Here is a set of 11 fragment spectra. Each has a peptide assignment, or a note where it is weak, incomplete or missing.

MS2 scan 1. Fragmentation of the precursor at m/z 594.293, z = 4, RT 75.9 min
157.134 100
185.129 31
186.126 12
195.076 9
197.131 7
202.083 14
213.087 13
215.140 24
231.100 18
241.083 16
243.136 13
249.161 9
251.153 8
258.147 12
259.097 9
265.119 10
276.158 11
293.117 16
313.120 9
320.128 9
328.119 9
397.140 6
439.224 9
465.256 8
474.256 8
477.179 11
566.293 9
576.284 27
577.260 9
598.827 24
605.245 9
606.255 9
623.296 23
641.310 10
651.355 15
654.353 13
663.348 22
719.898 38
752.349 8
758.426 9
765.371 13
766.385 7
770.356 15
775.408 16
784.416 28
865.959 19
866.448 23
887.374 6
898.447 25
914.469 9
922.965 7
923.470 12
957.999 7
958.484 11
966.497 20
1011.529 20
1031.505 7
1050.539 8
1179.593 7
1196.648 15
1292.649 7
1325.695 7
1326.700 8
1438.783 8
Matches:
1. ALEESNYELEGKIKEW(+15.99)YEK: moderate
Assignments:
157.134 a(2)
185.129 b(2)
258.147 y(2)-18
276.158 y(2)
439.224 y(3)
598.827 y(9)^2
623.296 y(4)-18
641.310 y(4)
654.353 y(10)-18^2
663.348 y(10)^2
719.898 y(11)^2
770.356 y(5)
775.408 y(12)-18^2
784.416 y(12)^2
865.959 y(13)^2
898.447 y(6)
914.469 y(14)-17^2
922.965 y(14)^2
923.470 y(14)^2+i
966.497 y(15)^2
1011.529 y(7)
1196.648 y(9)
1325.695 y(10)
1326.700 y(10)+i
1438.783 y(11)

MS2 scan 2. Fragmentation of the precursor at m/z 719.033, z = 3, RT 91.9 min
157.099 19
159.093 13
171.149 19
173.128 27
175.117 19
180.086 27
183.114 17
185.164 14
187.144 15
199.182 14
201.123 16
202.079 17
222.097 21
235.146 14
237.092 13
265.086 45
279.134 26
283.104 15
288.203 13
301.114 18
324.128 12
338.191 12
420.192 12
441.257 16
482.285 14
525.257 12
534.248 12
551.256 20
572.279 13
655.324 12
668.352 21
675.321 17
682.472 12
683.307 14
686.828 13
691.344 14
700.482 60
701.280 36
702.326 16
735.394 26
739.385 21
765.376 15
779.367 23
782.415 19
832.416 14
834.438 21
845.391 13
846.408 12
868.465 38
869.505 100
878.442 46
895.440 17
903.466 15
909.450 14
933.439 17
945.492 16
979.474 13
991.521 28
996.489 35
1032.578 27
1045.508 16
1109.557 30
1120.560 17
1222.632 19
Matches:
1. TM(+31.99)IQSPSGVILQEAADVHAR: low
Assignments:
175.117 y(1)
237.092 a(2)
265.086 b(2)
482.285 y(4)
668.352 y(6)
739.385 y(7)
933.439 b(9)
979.474 y(9)-17
996.489 y(9)
1109.557 y(10)

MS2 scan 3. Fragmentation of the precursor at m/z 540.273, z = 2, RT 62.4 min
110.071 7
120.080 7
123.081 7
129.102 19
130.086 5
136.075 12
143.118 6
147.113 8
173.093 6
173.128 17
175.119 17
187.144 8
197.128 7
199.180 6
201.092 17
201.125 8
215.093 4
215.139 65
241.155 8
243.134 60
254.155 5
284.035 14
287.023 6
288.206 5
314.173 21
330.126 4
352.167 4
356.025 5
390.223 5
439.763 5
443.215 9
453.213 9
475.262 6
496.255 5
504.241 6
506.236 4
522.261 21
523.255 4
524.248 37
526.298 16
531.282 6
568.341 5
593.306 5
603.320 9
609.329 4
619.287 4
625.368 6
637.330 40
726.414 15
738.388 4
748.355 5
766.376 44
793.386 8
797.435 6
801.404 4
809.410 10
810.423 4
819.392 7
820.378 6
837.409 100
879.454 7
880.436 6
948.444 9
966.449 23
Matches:
1. LEAELAAHEP: very high
Assignments:
110.071 imm(H)
215.139 a(2)
243.134 b(2)
314.173 b(3)
443.215 b(4)
453.213 y(4)
506.236 y(5)-18
524.248 y(5)
609.329 b(6)-18
637.330 y(6)
748.355 y(7)-18
766.376 y(7)
819.392 y(8)-18
837.409 y(8)
948.444 y(9)-18
966.449 y(9)

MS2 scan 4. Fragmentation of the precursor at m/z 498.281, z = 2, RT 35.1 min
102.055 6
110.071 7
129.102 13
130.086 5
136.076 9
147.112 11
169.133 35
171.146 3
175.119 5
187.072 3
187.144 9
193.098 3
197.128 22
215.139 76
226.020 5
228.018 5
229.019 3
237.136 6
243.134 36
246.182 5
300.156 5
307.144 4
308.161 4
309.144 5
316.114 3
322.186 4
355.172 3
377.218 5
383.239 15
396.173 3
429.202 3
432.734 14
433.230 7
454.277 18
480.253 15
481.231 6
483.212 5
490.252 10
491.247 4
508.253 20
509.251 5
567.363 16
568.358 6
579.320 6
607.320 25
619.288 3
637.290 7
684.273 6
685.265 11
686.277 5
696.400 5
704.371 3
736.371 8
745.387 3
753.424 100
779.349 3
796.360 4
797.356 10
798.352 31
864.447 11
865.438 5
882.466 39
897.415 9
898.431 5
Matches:
1. LQ(+0.98)GEIAHVK: very high
Assignments:
102.055 imm(E)
110.071 imm(H)
129.102 y(1)-18
130.086 y(1)-17
147.112 y(1)
187.072 Q(+0.98)G internal
215.139 a(2)
237.136 HV internal
243.134 b(2)
246.182 y(2)
300.156 b(3)
316.114 Q(+0.98)GE internal
322.186 IAH internal
377.218 y(7)^2
383.239 y(3)
429.202 b(4)
432.734 y(8)-18^2
433.230 y(8)-17^2
454.277 y(4)
567.363 y(5)
696.400 y(6)
753.424 y(7)
864.447 y(8)-18
865.438 y(8)-17
882.466 y(8)

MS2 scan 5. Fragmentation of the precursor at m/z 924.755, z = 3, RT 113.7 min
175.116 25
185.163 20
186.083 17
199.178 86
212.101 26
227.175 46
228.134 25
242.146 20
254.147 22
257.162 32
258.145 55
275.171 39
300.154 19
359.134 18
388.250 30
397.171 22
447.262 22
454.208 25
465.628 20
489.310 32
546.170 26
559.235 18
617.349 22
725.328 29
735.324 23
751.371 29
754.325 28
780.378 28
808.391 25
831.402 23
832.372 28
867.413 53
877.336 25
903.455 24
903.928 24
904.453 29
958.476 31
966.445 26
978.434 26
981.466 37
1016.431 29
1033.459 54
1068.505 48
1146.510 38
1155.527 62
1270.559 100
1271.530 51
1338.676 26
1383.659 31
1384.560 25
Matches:
1. LLEDGEDFNLGDALDSSNSM(+31.99)QTIQK: high
Assignments:
199.178 a(2)
227.175 b(2)
228.134 NL internal
257.162 y(2)-18
258.145 y(2)-17
275.171 y(2)
300.154 DAL internal
388.250 y(3)
489.310 y(4)
754.325 b(7)-18
780.378 y(6)
867.413 y(7)
981.466 y(8)
1016.431 b(9)-17
1033.459 b(9)
1068.505 y(9)
1146.510 b(10)
1155.527 y(10)
1270.559 y(11)
1383.659 y(12)

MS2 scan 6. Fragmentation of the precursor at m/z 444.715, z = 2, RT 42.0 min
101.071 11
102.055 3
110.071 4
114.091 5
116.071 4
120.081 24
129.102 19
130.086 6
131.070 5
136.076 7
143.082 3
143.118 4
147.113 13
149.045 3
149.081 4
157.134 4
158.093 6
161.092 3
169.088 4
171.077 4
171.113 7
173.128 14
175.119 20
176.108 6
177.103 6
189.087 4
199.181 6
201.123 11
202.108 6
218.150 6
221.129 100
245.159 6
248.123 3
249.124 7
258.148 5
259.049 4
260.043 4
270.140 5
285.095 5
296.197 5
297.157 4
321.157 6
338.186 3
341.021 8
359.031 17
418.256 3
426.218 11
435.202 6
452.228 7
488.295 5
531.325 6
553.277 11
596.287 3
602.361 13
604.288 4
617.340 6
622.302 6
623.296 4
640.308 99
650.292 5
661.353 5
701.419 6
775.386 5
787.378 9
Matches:
1. TFSTNYR: very high
Assignments:
120.081 imm(F)
136.076 imm(Y)
158.093 y(1)-17
161.092 ST-28 internal
171.077 ST-18 internal
175.119 y(1)
189.087 ST internal
221.129 a(2)
249.124 b(2)
321.157 y(2)-17
338.186 y(2)
435.202 y(3)-17
452.228 y(3)
553.277 y(4)
622.302 y(5)-18
640.308 y(5)
787.378 y(6)

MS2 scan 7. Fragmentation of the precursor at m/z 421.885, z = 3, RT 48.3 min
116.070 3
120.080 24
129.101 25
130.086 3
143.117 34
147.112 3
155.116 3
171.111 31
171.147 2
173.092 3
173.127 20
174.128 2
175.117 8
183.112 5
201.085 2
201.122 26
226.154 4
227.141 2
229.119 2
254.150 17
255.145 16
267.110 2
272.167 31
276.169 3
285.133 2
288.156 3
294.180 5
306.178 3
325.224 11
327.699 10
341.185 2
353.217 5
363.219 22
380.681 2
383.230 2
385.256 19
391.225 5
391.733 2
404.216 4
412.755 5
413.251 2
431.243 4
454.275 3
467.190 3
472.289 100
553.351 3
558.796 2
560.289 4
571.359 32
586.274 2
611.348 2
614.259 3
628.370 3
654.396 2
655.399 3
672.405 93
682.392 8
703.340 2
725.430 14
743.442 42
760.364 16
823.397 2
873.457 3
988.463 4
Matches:
1. FKDLGE(+14.02)EHFK: very low
2. FKDLGEE(+14.02)HFK: very low
Assignments for the leading candidate:
120.080 imm(F)
129.101 y(1)-18
130.086 y(1)-17
147.112 y(1)
276.169 b(2)
294.180 y(2)
380.681 y(6)^2
431.243 y(3)
558.796 y(9)^2
560.289 y(4)
703.340 y(5)
760.364 y(6)
873.457 y(7)
988.463 y(8)

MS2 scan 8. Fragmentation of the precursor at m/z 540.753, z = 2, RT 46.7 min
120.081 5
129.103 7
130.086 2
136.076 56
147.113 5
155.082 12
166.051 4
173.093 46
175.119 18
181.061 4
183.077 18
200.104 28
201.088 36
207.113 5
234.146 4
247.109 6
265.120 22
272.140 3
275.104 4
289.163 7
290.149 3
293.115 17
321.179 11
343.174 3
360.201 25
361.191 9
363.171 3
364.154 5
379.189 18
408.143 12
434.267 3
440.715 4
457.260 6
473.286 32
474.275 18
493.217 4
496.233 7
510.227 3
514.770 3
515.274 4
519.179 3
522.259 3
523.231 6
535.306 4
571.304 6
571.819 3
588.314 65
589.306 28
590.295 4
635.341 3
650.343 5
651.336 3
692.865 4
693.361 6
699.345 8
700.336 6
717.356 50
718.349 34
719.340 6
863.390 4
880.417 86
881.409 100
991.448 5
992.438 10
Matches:
1. AQ(+0.98)YEDIANR: high
Assignments:
136.076 imm(Y)
173.093 a(2)
175.119 y(1)
183.077 b(2)-18
201.088 b(2)
265.120 Q(+0.98)Y-28 internal
272.140 y(2)-17
289.163 y(2)
293.115 Q(+0.98)Y internal
343.174 y(3)-17
360.201 y(3)
364.154 b(3)
408.143 YED internal
440.715 y(7)^2
473.286 y(4)
496.233 y(8)-18^2
588.314 y(5)
699.345 y(6)-18
700.336 y(6)-17
717.356 y(6)
863.390 y(7)-17
880.417 y(7)
991.448 y(8)-18
992.438 y(8)-17

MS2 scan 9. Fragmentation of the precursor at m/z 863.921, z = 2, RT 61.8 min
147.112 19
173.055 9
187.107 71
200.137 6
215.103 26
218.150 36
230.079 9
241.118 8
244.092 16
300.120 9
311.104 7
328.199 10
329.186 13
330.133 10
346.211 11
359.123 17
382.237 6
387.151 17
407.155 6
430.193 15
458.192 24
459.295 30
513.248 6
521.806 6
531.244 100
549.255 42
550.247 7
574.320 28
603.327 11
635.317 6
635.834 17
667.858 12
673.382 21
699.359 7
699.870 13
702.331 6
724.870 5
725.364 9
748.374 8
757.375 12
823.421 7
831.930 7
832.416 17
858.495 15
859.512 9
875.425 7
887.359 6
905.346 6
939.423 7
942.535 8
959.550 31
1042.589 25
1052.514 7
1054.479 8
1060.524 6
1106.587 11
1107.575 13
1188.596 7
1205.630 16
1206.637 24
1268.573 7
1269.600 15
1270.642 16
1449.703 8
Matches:
1. DVDGAYM(+15.99)TK(+57.02)VDLQAK: high
Assignments:
147.112 y(1)
187.107 a(2)
200.137 y(2)-18
215.103 b(2)
218.150 y(2)
244.092 DGA internal
328.199 y(3)-18
329.186 y(3)-17
330.133 b(3)
346.211 y(3)
387.151 b(4)
407.155 DGAY internal
430.193 a(5)
458.192 b(5)
459.295 y(4)
574.320 y(5)
603.327 y(10)-64^2
635.317 y(10)^2
673.382 y(6)
699.359 y(12)^2
858.495 y(7)
942.535 y(8)-17
959.550 y(8)
1042.589 y(9)-64
1106.587 y(9)

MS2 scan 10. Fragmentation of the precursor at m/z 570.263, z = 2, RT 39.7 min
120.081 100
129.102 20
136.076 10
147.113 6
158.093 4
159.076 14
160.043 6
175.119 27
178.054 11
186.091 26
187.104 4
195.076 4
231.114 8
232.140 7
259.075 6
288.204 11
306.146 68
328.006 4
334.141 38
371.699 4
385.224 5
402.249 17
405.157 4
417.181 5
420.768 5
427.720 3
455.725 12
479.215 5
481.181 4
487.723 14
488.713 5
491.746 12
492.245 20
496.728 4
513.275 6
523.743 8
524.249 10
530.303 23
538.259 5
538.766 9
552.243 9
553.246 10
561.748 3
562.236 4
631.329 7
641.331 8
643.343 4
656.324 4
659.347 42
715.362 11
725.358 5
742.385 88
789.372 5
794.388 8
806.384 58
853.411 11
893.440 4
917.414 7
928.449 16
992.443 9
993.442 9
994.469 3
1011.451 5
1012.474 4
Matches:
1. FE(+57.02)M(+15.99)EQNLR: high
Assignments:
120.081 imm(F)
158.093 y(1)-17
175.119 y(1)
288.204 y(2)
306.146 a(2)
334.141 b(2)
385.224 y(3)-17
402.249 y(3)
417.181 b(3)-64
481.181 b(3)
487.723 y(7)-18^2
496.728 y(7)^2
513.275 y(4)-17
530.303 y(4)
538.259 parent-64^2
561.748 parent-17^2
641.331 y(5)-18
659.347 y(5)
742.385 y(6)-64
806.384 y(6)
928.449 y(7)-64
992.443 y(7)
993.442 y(7)+i

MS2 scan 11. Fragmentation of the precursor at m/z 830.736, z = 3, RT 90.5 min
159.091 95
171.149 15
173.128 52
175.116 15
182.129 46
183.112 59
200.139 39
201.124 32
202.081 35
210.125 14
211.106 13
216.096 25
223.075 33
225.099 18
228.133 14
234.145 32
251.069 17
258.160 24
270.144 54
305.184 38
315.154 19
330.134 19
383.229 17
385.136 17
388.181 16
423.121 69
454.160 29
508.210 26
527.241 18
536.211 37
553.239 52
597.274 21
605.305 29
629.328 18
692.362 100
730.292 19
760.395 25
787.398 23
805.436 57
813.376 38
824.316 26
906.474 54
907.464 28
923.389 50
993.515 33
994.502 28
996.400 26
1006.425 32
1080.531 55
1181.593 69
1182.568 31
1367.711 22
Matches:
1. M(+31.99)SGDLSSNVTVSVTSSTISSNVASK: high
Assignments:
223.075 a(2)
234.145 y(2)
251.069 b(2)
305.184 y(3)
423.121 b(4)
508.210 a(5)
536.211 b(5)
692.362 y(7)
805.436 y(8)
824.316 b(8)
906.474 y(9)
923.389 b(9)
993.515 y(10)
1006.425 b(10)-18
1181.593 y(12)
1367.711 y(14)

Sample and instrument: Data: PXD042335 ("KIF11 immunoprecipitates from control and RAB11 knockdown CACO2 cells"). Source species: Homo sapiens. Recorded for this sample: strain: Caco2; material: cell lysate immunoprecipitate. Proteolytic enzyme: trypsin. These are HCD spectra acquired on Q Exactive HF.